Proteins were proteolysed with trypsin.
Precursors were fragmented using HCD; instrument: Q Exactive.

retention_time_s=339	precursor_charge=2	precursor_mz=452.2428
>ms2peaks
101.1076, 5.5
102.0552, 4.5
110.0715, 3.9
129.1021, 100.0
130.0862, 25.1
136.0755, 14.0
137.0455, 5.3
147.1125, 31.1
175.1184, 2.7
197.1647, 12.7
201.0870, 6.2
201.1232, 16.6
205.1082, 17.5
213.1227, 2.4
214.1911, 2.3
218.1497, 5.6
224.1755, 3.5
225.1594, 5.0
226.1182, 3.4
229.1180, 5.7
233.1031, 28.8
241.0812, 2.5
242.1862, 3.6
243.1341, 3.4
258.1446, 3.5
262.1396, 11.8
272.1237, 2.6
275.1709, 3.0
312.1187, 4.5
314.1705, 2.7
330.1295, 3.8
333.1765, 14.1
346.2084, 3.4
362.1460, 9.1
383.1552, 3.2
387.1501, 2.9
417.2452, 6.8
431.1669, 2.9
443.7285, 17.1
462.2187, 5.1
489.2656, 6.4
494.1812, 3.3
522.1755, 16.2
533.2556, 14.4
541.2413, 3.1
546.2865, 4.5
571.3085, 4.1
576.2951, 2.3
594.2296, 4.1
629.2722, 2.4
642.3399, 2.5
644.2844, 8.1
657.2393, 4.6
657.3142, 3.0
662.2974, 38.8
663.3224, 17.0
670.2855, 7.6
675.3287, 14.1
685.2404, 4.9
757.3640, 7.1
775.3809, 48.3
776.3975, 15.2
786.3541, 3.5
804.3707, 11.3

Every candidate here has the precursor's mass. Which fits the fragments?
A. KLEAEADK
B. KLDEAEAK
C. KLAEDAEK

A, namely KLEAEADK.

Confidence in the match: 99%
Annotation:
a1: 101.1076
imm. E: 102.0552
y1-H2O: 129.1021
y1-NH3: 130.0862
y1: 147.1125
b4-NH3²⁺: 213.1227
a2: 214.1911
b2-H2O: 224.1755
b2-NH3: 225.1594
b2: 242.1862
y2: 262.1396
AEA internal: 272.1237
EAE-H2O internal: 312.1187
LEA internal: 314.1705
EAE internal: 330.1295
y3: 333.1765
AEAD internal: 387.1501
p-NH3²⁺: 443.7285
y4: 462.2187
y5: 533.2556
b5: 571.3085
b6: 642.3399
y6-H2O: 644.2844
y6: 662.2974
b7: 757.3640
y7: 775.3809